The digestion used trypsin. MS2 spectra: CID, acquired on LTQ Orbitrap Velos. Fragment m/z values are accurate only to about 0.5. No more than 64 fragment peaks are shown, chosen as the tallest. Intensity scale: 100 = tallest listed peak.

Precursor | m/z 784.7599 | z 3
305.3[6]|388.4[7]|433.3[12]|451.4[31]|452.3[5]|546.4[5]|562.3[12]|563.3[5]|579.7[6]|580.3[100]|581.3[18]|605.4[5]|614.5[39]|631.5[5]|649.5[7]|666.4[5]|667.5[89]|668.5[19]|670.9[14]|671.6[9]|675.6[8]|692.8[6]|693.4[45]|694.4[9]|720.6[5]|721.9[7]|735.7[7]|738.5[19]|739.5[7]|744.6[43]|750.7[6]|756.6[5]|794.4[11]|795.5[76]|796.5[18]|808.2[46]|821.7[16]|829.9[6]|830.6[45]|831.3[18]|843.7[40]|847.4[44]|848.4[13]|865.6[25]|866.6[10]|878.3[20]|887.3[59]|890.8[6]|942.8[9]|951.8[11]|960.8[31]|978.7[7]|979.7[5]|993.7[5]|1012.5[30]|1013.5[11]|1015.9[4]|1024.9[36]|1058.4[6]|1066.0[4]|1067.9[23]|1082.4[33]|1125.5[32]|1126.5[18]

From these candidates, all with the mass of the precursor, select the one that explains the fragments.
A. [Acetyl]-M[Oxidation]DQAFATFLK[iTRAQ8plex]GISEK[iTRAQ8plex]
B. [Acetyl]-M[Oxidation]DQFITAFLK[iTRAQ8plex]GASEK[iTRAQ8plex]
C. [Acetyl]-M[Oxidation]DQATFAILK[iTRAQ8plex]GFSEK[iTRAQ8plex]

Final answer: B, [Acetyl]-M[Oxidation]DQFITAFLK[iTRAQ8plex]GASEK[iTRAQ8plex]. Ion matches (b and y): 12 for A, 23 for B and 12 for C.

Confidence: confident, 99%
Assignments:
ion	m/z
y1	451.4
y3	667.5
y4	738.5
y5	795.5
y6^2	614.5
y7^2	670.9
y8^2	744.6
y10^2	830.6
y12^2	960.8
y13^2	1024.9
y14^2	1082.4
b4	580.3
b5	693.4
b6	794.4
b8	1012.5
b9	1125.5
b11^2	808.2
b12^2	843.7
y10-H2O^2	821.7
b7-H2O	847.4
b14-H2O^2	942.8
b3 or b7^2	433.3
b4-H2O or y2-H2O	562.3
y11-H2O^2 or b13-H2O^2	878.3
y11^2 or b13^2	887.3
b14^2 or y12-H2O^2	951.8
y1+i	452.3
b4+i	581.3
y3+i	668.5
b5+i	694.4
y4+i	739.5
y5+i	796.5
b7-H2O+i	848.4
b8+i	1013.5
b9+i	1126.5